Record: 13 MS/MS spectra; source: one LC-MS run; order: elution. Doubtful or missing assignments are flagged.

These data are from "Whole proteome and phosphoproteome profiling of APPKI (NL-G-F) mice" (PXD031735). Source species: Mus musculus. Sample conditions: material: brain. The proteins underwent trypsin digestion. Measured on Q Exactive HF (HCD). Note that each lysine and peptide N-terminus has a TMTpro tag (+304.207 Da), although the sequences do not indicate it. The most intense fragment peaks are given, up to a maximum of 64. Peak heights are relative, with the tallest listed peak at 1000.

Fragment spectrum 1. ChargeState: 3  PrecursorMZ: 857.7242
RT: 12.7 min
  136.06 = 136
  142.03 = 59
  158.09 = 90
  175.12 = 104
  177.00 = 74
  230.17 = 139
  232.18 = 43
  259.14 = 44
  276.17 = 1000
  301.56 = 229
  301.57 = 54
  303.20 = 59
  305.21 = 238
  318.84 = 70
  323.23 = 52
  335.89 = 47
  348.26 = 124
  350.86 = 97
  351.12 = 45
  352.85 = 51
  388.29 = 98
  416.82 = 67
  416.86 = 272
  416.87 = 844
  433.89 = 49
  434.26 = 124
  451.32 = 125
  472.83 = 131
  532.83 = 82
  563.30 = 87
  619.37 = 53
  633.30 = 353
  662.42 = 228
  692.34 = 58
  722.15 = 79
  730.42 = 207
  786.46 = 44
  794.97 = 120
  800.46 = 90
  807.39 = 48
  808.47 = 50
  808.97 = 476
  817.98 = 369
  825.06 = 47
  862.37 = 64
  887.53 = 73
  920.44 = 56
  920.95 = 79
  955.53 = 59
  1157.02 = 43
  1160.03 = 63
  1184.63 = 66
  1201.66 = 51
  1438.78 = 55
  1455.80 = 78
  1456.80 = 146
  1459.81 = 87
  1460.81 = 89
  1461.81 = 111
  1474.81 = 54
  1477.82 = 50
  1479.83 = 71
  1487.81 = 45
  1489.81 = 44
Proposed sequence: EEENKSS[Phospho]SEGGDAGNDTR isolated at M+1
Match probability: 0.35
Other candidates: EEENKSSS[Phospho]EGGDAGNDTR isolated at M+1 [0.30]; EEENKS[Phospho]SSEGGDAGNDTR isolated at M+1 [0.20]
Species: Mus musculus; Measured neutral mass: 2570.151 Da (M+1 peak)
Ion assignments, assuming the first: 276.17 y2, 633.30 y6, 305.21 tag ion, 434.26 b1, 175.12 y1, 158.09 y1-NH3, 563.30 b2, 920.95 b12-H3PO4++ isotope, 862.37 y9, 692.34 b3, 920.44 b12-H3PO4++, 259.14 y2-NH3

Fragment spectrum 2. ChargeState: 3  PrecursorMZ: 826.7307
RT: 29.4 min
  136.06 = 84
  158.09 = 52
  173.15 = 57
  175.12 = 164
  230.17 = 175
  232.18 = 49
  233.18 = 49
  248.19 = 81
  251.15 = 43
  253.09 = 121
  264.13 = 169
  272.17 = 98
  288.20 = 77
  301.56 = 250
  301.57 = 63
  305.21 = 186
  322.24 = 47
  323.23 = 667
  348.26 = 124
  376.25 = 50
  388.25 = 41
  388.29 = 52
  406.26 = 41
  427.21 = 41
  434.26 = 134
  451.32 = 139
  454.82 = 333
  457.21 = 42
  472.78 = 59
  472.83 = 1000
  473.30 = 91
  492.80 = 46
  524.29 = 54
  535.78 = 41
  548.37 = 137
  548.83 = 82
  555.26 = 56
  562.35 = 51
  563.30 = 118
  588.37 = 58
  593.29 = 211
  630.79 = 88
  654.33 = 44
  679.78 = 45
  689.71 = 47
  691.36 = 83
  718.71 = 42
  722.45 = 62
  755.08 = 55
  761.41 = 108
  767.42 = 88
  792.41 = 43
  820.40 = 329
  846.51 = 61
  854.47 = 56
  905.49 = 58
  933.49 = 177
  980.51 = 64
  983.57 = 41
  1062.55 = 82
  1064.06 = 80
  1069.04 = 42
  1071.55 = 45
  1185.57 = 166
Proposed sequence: EEQELHDIHS[Phospho]T[Phospho]RSK isolated at M+1
Match probability: 0.35
Other candidates: EEQELHDIHST[Phospho]RS[Phospho]K isolated at M+1 [0.30]; EEQELHDIHS[Phospho]TRS[Phospho]K isolated at M+1 [0.20]
Species: Mus musculus; Measured neutral mass: 2477.170 Da (M+1 peak)
Ion assignments, assuming the first: 820.40 b4, 593.29 b7++, 305.21 tag ion, 933.49 b5, 1185.57 b7, 451.32 y1, 434.26 b1, 563.30 b2, 691.36 b3, 905.49 a5, 792.41 a4, 535.78 b6++, 406.26 a1

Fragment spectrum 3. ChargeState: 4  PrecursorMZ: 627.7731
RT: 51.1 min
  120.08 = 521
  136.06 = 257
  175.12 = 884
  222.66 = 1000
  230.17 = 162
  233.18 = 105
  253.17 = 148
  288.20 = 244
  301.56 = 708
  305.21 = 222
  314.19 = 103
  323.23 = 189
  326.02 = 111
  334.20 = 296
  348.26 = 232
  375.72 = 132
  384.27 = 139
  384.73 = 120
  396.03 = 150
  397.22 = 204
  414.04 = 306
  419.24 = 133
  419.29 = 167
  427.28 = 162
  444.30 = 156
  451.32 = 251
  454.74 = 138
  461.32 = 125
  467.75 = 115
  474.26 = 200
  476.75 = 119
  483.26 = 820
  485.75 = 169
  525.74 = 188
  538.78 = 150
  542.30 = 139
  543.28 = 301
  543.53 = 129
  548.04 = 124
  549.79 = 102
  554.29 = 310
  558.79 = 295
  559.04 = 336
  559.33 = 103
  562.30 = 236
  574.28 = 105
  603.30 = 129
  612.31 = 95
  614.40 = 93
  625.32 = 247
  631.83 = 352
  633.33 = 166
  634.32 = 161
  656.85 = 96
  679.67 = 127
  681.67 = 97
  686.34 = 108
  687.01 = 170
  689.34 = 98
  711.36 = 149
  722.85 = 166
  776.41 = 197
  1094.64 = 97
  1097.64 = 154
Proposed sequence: RHS[Phospho]TS[Phospho]DLS[Phospho]DATFSDIRR
Match probability: 0.45
Other candidates: RHS[Phospho]TS[Phospho]DLSDAT[Phospho]FSDIRR [0.20]; RHST[Phospho]S[Phospho]DLS[Phospho]DATFSDIRR [0.05]; RHS[Phospho]T[Phospho]SDLS[Phospho]DATFSDIRR [0.05]
Measured neutral mass: 2507.063 Da
Ion assignments, assuming the first: 222.66 y3++, 175.12 y1, 483.26 y8++, 120.08 immonium F, 631.83 y11-H3PO4++, 334.20 b3-H3PO4++, 305.21 tag ion, 397.22 y6++, 474.26 y8-H2O++, 776.41 y6-NH3, 525.74 b6-H3PO4++, 427.28 y3-NH3, 444.30 y3, 542.30 y4-NH3, 461.32 b1, 384.73 b4-H3PO4++, 559.33 y4, 314.19 y2-NH3, 689.34 y12-H3PO4++

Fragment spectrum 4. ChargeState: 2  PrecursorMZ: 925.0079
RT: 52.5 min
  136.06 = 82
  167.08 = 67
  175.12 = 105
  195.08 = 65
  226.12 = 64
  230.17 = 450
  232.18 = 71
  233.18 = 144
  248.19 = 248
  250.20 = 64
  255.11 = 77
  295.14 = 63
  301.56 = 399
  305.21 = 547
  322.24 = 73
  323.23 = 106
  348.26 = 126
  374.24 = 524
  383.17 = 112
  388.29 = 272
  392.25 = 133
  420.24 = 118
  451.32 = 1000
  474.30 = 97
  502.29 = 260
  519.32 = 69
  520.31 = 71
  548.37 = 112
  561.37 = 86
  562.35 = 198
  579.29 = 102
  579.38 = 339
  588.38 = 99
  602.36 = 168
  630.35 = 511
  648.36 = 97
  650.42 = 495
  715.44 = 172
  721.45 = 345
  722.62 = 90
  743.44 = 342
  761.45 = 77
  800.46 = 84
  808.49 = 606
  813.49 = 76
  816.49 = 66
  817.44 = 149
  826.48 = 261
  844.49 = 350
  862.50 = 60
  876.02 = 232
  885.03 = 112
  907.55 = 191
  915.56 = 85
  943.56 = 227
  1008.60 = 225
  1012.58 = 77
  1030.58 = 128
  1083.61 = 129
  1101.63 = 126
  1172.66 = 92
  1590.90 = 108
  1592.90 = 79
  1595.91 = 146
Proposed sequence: SQQLT[Phospho]VSAAQK
Match probability: 0.75
Other candidates: S[Phospho]QQLTVSAAQK [0.20]
Species: Mus musculus; Measured neutral mass: 1848.001 Da
Ion assignments, assuming the first: 451.32 y1, 808.49 y5, 305.21 tag ion, 630.35 b3-H2O, 650.42 y3, 844.49 b5-H3PO4, 721.45 y4, 743.44 b4-H2O, 579.38 y2, 502.29 b2-H2O, 876.02 parent-H3PO4++, 943.56 b6-H3PO4, 562.35 y2-NH3, 907.55 y6, 392.25 b1, 1030.58 b7-H3PO4, 1101.63 b8-H3PO4, 648.36 b3, 1172.66 b9-H3PO4, 561.37 y2-H2O, 761.45 b4, 520.31 b2

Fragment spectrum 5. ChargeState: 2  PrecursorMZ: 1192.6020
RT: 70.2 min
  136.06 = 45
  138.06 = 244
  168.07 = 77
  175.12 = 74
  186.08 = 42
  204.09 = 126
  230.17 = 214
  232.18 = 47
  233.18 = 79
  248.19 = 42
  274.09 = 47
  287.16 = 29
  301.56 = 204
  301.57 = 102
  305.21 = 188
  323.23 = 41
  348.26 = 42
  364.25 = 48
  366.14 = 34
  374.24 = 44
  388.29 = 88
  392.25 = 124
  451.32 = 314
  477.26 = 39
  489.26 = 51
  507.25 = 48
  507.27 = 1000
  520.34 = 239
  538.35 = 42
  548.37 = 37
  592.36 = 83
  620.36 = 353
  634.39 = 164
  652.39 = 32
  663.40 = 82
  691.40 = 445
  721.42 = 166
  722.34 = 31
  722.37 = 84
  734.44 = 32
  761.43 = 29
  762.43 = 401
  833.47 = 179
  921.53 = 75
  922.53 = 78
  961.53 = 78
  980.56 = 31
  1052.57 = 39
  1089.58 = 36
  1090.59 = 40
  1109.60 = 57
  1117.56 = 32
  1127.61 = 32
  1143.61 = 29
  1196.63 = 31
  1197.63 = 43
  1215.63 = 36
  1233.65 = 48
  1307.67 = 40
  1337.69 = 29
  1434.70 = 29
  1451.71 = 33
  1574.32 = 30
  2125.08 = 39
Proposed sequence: SDIAAAQQSGMSLS[Phospho]NSK isolated at M+1
Match probability: 0.85
Other candidates: SDIAAAQQSGMSLSNS[Phospho]K isolated at M+1 [0.15]
PTMs: phosphorylation on S14; Cleavages seen: 13 of 16; Species: Mus musculus; Measured neutral mass: 2383.189 Da (M+1 peak)
Ion assignments, assuming the first: 507.27 b2, 691.40 b4, 762.43 b5, 620.36 b3, 451.32 y1, 520.34 y2-H2O, 305.21 tag ion, 833.47 b6, 721.42 y4-H3PO4, 634.39 y3-H2O, 392.25 b1, 592.36 a3, 663.40 a4, 922.53 y6-H3PO4 isotope, 961.53 b7, 921.53 y6-H3PO4, 1109.60 y8-H3PO4, 489.26 b2-H2O, 364.25 a1, 1233.65 b10, 1197.63 y9-H3PO4 isotope, 538.35 y2, 1090.59 b8 isotope, 1052.57 y7-H3PO4, 1215.63 b10-H2O, 1089.58 b8, 1451.71 b12, 652.39 y3, 734.44 a5, 1196.63 y9-H3PO4

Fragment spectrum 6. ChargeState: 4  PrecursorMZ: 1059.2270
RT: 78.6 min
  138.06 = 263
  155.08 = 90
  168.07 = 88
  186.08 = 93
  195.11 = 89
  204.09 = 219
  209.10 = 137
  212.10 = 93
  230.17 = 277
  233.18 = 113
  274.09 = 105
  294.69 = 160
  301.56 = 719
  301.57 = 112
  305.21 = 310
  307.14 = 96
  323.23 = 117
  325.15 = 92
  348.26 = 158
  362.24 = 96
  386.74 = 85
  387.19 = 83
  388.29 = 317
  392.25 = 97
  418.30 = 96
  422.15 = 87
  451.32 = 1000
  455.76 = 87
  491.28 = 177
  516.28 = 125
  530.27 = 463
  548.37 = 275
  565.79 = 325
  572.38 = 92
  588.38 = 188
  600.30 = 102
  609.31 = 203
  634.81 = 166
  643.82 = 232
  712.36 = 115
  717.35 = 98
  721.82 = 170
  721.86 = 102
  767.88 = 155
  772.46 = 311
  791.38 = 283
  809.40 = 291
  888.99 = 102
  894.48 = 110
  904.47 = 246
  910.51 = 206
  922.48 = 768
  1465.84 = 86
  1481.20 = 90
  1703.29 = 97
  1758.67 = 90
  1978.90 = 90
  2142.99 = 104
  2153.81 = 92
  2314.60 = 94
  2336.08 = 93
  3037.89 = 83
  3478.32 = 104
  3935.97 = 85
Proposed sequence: GEGSSSLHASS[Phospho]FTPGTS[Phospho]PTSVSSLDEDSDSSPSHK isolated at M+1
Match probability: 0.20
Other candidates: GEGSSSLHAS[Phospho]SFTPGTS[Phospho]PTSVSSLDEDSDSSPSHK isolated at M+1 [0.10]; GEGSSSLHASS[Phospho]FTPGTSPTSVSSLDEDSDSS[Phospho]PSHK isolated at M+1 [0.05]
Measured neutral mass: 4232.879 Da (M+1 peak)
Ion assignments, assuming the first: 451.32 y1, 922.48 b7, 530.27 b8++, 565.79 b9++, 772.46 y4, 305.21 tag ion, 809.40 b6, 791.38 b6-H2O, 904.47 b7-H2O, 643.82 b11-H3PO4++, 609.31 b10++, 588.38 y2, 491.28 b2, 294.69 y2++, 767.88 b13-H3PO4++, 209.10 internal HA, 894.48 a7, 600.30 b10-H2O++, 717.35 b12-H3PO4++, 362.24 b1, 155.08 internal PG, 386.74 y4++

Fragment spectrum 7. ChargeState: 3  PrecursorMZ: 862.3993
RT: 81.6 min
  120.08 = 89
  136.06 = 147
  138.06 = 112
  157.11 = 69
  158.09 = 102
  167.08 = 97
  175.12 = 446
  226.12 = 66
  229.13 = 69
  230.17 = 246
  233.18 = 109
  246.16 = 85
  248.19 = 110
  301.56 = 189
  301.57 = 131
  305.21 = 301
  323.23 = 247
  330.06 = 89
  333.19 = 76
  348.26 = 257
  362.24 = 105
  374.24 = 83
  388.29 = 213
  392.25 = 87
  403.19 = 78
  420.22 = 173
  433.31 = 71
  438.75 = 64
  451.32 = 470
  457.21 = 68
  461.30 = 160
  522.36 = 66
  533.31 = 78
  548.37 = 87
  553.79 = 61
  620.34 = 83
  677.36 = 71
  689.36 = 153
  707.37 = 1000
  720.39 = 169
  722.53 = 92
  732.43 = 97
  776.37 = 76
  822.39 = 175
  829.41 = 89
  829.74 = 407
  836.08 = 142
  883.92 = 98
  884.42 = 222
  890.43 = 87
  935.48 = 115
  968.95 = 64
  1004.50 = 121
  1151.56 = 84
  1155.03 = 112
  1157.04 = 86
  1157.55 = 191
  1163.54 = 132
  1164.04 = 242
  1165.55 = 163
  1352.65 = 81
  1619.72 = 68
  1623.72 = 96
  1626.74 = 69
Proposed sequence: GVSGDREENSFS[Phospho]LN[Deamidated]SSISSAR isolated at M+1
Match probability: 0.90
PTMs: phosphorylation on S12 and deamidation on N14; Cleavages seen: 13 of 20; Species: Mus musculus; Measured neutral mass: 2584.176 Da (M+1 peak)
Ion assignments: 707.37 y7, 175.12 y1, 829.74 parent-H3PO4+++ isotope, 305.21 tag ion, 884.42 y16-H3PO4++ isotope, 822.39 y8, 420.22 y4, 720.39 b5, 461.30 b2, 689.36 y7-H2O, 1004.50 y10-H3PO4, 935.48 y9, 362.24 b1, 158.09 y1-NH3, 883.92 y16-H3PO4++, 829.41 parent-H3PO4+++, 120.08 immonium F, 890.43 b14-H3PO4++, 246.16 y2, 1151.56 y11-H3PO4, 620.34 y6, 1352.65 y13-H3PO4, 403.19 y4-NH3, 533.31 y5, 333.19 y3, 776.37 b12-H3PO4++, 433.31 a2, 157.11 y1-H2O, 229.13 y2-NH3, 438.75 b6++

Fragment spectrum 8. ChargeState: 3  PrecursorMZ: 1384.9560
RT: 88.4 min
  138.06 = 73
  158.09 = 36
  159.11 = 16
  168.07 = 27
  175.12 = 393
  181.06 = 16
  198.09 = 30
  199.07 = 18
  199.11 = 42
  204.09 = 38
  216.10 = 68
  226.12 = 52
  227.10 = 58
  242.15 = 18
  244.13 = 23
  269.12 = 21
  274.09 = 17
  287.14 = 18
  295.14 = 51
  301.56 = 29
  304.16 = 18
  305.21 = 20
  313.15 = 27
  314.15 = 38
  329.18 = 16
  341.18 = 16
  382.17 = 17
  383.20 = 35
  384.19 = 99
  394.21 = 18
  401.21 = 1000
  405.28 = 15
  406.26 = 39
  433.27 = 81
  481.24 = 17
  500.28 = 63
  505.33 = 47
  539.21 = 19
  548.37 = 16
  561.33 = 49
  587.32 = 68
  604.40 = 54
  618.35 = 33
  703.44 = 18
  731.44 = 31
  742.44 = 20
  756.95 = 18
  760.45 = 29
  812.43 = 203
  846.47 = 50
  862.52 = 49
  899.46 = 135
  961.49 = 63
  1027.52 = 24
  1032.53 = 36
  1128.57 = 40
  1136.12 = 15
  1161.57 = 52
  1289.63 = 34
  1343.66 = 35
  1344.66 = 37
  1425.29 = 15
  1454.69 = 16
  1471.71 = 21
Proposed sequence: QQGLDDAEQGS[Phospho]LSDDAASVS[Phospho]QIQSQTQSPQSVPER isolated at M+2
Match probability: 0.25
Other candidates: QQGLDDAEQGS[Phospho]LSDDAAS[Phospho]VSQIQSQTQSPQSVPER isolated at M+2 [0.20]; QQGLDDAEQGSLS[Phospho]DDAASVS[Phospho]QIQSQTQSPQSVPER isolated at M+2 [0.15]; QQGLDDAEQGS[Phospho]LS[Phospho]DDAASVSQIQSQTQSPQSVPER isolated at M+2 [0.15]
Measured neutral mass: 4151.846 Da (M+2 peak)
Ion assignments, assuming the first: 401.21 y3, 175.12 y1, 812.43 y7, 899.46 y8, 384.19 y3-NH3, 433.27 b1, 587.32 y5, 216.10 internal QS, 500.28 y4, 961.49 b6, 227.10 internal PE, 1161.57 b8, 226.12 internal PQ, 295.14 internal QSP-H2O, 846.47 b5, 561.33 b2, 199.11 internal PE-CO, 1128.57 y10, 1344.66 y12 isotope, 158.09 y1-NH3, 1032.53 b7, 1343.66 y12, 383.20 y3-H2O, 1289.63 b9, 618.35 b3, 731.44 b4, 198.09 internal QS-H2O, 313.15 internal QSP, 1027.52 y9, 1471.71 y13, 305.21 tag ion, 703.44 a4, 242.15 internal QI, 304.16 y2, 287.14 y2-NH3, 329.18 internal IQS, 1454.69 y13-NH3, 405.28 a1

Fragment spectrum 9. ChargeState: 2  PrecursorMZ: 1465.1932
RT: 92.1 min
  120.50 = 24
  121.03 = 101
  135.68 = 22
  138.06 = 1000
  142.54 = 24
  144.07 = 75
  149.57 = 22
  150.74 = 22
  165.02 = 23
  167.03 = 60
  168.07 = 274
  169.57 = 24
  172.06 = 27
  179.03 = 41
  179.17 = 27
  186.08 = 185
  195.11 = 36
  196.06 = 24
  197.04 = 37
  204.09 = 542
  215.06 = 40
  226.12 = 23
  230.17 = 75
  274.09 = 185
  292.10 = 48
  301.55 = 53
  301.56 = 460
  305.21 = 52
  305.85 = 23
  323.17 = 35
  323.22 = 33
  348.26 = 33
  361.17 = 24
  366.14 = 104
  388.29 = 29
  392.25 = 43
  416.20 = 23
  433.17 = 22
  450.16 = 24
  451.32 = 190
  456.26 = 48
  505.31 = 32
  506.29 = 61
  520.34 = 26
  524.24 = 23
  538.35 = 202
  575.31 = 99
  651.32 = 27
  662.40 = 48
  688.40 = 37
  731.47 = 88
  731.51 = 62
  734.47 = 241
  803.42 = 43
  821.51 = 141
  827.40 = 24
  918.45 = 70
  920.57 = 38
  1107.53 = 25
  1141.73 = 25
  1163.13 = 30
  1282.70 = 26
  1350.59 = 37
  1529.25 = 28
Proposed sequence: SNS[Phospho]LDDSTEDVQSMDVSPVSK isolated at M+1
Match probability: 0.98
PTMs: phosphorylation on S3; Cleavages seen: 7 of 20; Species: Mus musculus; Measured neutral mass: 2928.372 Da (M+1 peak)
Ion assignments: 734.47 y4, 538.35 y2, 451.32 y1, 821.51 y5, 575.31 b3-H3PO4, 918.45 b6-H3PO4, 506.29 b2, 305.21 tag ion, 392.25 b1, 803.42 b5-H3PO4, 920.57 y6, 688.40 b4-H3PO4, 1350.59 b10-H3PO4, 520.34 y2-H2O, 433.17 internal SMDV

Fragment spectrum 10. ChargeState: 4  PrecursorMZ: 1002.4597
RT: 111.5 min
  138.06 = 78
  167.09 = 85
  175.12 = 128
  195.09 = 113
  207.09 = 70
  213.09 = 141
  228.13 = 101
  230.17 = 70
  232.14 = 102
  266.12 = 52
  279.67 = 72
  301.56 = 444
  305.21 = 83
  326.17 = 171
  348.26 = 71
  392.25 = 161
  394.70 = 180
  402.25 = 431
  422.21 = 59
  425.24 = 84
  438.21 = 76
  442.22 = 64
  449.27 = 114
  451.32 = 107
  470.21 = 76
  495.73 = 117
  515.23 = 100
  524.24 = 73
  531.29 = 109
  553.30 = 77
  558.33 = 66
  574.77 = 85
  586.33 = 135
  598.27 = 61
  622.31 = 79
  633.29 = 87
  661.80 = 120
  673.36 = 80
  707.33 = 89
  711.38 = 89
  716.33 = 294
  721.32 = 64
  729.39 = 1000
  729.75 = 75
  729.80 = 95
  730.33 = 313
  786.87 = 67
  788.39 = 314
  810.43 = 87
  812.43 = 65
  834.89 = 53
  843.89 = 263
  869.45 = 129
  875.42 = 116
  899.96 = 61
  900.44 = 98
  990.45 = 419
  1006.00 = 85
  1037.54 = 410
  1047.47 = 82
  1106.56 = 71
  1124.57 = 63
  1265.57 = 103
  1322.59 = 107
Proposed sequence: SGHSDSN[Deamidated]GFAGHINLPDLVQQS[Phospho]HSPAGT[Phospho]PTEGLGR isolated at M+1
Match probability: 0.90
PTMs: deamidation on N7, phosphorylation on S22 and phosphorylation on T28; Cleavages seen: 19 of 34; Species: Mus musculus; Measured neutral mass: 4005.810 Da (M+1 peak)
Ion assignments: 729.39 y7, 402.25 y4, 990.45 b7, 1037.54 y11-H3PO4, 788.39 b5, 730.33 b12++, 843.89 b14++, 394.70 b5++, 326.17 internal LPD, 392.25 b1, 213.09 internal PD, 586.33 b3, 869.45 y9-H3PO4, 175.12 y1, 661.80 b11++, 495.73 b7++, 875.42 b6, 449.27 b2, 195.09 internal GH, 531.29 y5, 1322.59 b11, 1265.57 b10, 232.14 y2, 228.13 internal IN, 515.23 b8-H2O++, 900.44 b15++, 711.38 y7-H2O, 633.29 b10++, 167.09 internal GH-CO, 425.24 internal PDLV, 305.21 tag ion, 1047.47 b8, 673.36 b4, 553.30 internal PDLVQ, 438.21 b6++, 524.24 b8++, 786.87 b13++, 558.33 a3, 812.43 y8-H3PO4, 721.32 b12-H2O++, 1124.57 y12-H3PO4, 422.21 internal GHIN, 834.89 b14-H2O++, 266.12 internal AGH

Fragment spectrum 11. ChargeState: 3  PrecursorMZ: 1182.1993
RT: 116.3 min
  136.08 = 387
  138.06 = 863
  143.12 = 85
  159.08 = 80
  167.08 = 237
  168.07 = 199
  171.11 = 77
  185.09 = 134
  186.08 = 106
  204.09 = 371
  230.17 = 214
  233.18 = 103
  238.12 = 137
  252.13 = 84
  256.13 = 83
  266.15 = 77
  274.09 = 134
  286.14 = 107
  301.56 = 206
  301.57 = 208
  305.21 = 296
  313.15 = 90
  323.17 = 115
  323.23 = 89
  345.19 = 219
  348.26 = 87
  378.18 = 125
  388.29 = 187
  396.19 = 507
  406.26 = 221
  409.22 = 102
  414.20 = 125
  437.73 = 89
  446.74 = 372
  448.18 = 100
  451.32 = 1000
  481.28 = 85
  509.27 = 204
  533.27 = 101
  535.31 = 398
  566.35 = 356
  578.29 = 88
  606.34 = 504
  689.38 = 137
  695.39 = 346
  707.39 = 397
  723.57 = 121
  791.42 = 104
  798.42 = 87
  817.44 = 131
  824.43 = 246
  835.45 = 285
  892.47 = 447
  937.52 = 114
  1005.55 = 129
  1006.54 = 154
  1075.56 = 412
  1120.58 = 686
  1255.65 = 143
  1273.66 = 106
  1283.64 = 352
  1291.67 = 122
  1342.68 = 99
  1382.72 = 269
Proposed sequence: TEATQGLDYVPS[Phospho]AGTIS[Phospho]PTSS[Phospho]LEEDK
Match probability: 0.50
Other candidates: TEATQGLDYVPSAGT[Phospho]IS[Phospho]PTSS[Phospho]LEEDK [0.30]; TEATQGLDYVPS[Phospho]AGT[Phospho]ISPTSS[Phospho]LEEDK [0.05]
Species: Mus musculus; Measured neutral mass: 3543.576 Da
Ion assignments, assuming the first: 451.32 y1, 1120.58 b8, 606.34 b3, 892.47 b6, 535.31 b2, 707.39 b4, 136.08 immonium Y, 566.35 y2, 1283.64 b9, 695.39 y3, 305.21 tag ion, 835.45 b5, 1382.72 b10, 824.43 y4, 406.26 b1, 1006.54 y6-H3PO4, 1255.65 a9, 689.38 b4-H2O, 817.44 b5-H2O, 1005.55 b7, 414.20 internal QGLD, 1291.67 y9-H3PO4, 937.52 y5, 286.14 internal GLD, 143.12 internal GL-CO, 159.08 internal GT, 171.11 internal GL

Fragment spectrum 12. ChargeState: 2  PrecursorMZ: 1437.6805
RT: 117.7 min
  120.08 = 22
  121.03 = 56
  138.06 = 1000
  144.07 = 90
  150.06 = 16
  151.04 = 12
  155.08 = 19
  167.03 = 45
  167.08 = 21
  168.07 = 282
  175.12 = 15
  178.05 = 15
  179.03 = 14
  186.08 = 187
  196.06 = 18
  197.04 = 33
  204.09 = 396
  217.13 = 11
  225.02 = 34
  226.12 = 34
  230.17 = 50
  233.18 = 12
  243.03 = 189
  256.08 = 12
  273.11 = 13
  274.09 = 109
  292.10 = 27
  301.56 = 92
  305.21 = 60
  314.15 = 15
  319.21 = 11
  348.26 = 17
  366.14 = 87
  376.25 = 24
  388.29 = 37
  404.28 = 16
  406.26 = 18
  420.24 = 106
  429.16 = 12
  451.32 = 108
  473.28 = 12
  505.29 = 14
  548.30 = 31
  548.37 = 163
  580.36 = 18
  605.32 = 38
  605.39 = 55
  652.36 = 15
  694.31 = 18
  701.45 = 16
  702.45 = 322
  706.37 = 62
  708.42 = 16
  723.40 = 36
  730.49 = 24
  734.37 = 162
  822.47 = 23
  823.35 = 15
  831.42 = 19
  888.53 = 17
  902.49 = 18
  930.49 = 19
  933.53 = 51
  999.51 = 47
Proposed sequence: DQGEPVS[Phospho]PSEDEPFSWPGPK isolated at M+1
Match probability: 0.70
Other candidates: DQGEPVSPSEDEPFS[Phospho]WPGPK isolated at M+1 [0.25]
Species: Mus musculus; Measured neutral mass: 2873.346 Da (M+1 peak)
Ion assignments, assuming the first: 702.45 y4, 548.37 y2, 734.37 b4, 451.32 y1, 420.24 b1, 706.37 a4, 305.21 tag ion, 605.39 y3, 999.51 b7-H3PO4, 605.32 b3, 548.30 b2, 120.08 immonium F, 831.42 b5, 930.49 b6, 902.49 a6, 888.53 y5, 429.16 internal PSED

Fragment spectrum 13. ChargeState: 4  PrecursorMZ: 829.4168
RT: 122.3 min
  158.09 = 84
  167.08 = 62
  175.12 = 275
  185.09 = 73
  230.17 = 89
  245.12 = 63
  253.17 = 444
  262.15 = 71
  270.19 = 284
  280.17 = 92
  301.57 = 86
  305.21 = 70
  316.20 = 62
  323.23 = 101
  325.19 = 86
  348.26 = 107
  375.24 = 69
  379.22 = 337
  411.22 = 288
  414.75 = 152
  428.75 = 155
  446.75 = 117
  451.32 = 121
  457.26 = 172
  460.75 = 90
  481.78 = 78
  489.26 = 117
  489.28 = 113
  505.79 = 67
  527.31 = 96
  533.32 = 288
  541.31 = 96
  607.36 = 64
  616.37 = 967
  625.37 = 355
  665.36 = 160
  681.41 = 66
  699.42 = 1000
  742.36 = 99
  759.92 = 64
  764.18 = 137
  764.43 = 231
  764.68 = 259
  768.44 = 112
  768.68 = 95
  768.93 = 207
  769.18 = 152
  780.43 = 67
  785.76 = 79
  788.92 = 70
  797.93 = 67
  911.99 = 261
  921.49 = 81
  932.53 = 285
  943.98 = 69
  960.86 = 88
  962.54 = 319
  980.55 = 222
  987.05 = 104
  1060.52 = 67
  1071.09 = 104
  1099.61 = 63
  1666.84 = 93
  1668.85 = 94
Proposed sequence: M[Oxidation]SRGS[Phospho]VGPAPSLSELDLRPPS[Phospho]PINLSR isolated at M+1
Match probability: 0.60
Other candidates: M[Oxidation]S[Phospho]RGSVGPAPSLSELDLRPPS[Phospho]PINLSR isolated at M+1 [0.40]
Species: Mus musculus; Measured neutral mass: 3313.638 Da (M+1 peak)
Ion assignments, assuming the first: 699.42 y6, 616.37 y11-H3PO4++, 962.54 y9-H3PO4, 411.22 b5-H3PO4++, 270.19 internal LR, 175.12 y1, 665.36 y11++, 489.26 b7-H3PO4++, 489.28 y4, 768.44 y7-H3PO4, 987.05 y18-H3PO4++, 1071.09 y20-H3PO4++, 1668.85 y14-H2O, 460.75 b6-H3PO4++, 325.19 internal PIN, 158.09 y1-NH3, 481.78 y9-H3PO4++, 185.09 internal PS, 262.15 y2, 305.21 tag ion, 943.98 y16++, 375.24 y3, 1060.52 y9, 681.41 y6-H2O, 1099.61 y21-H3PO4++, 245.12 y2-NH3, 167.08 internal PS-H2O